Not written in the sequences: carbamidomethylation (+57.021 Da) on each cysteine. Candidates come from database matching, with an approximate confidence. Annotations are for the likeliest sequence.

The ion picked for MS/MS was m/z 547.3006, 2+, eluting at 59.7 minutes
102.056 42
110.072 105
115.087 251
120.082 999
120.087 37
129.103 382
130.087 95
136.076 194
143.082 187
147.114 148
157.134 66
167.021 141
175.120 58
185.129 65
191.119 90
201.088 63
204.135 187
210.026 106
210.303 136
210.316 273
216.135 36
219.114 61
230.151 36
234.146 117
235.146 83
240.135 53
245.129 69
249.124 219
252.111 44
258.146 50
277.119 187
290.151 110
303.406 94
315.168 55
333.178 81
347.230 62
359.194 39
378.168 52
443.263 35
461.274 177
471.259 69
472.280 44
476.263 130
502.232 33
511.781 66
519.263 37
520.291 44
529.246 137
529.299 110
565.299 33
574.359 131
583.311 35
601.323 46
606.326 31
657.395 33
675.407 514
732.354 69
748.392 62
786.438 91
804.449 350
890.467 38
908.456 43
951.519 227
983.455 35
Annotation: imm. E at 102.056 | a(2)+ at 115.087 | imm. F at 120.082 | y(1)-H2O+ at 129.103 | y(1)-NH3+ at 130.087 | b(2)+ at 143.082 | y(1)+ at 147.114 | internal AF-CO at 191.119 | y(2)+ at 204.135 | internal AF at 219.114 | internal KE-CO at 230.151 | internal KE-H2O at 240.135 | internal FE-CO at 249.124 | internal KE at 258.146 | internal FE at 277.119 | b(3)+ at 290.151 | y(3)-H2O+ at 315.168 | y(3)+ at 333.178 | internal FET at 378.168 | y(4)-H2O+ at 443.263 | y(4)+ at 461.274 | internal ETIK at 472.280 | y(8)++ at 476.263 | b(5)-H2O+ at 502.232 | y(9)++ at 511.781 | y(5)+ at 574.359 | y(6)-H2O+ at 657.395 | y(6)+ at 675.407 | y(7)-H2O+ at 786.438 | y(7)+ at 804.449 | b(8)+ at 890.467 | y(8)+ at 951.519
Peptide candidates: {"AAFETIKEGK": "confident, 99%"}
PTMs: none
Chemical formula: C49H80N12O16
Theoretical neutral mass: 1092.5815 Da
Precursor mass error: +4.7 ppm
Explained intensity: 67%
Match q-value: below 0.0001
Observed mass: 1092.587 Da
Stretches of unproven order: none

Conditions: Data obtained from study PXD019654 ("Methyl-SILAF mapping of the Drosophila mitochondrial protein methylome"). The sample was taken from Drosophila melanogaster. Proteolysis was carried out with trypsin. Fragmentation by HCD.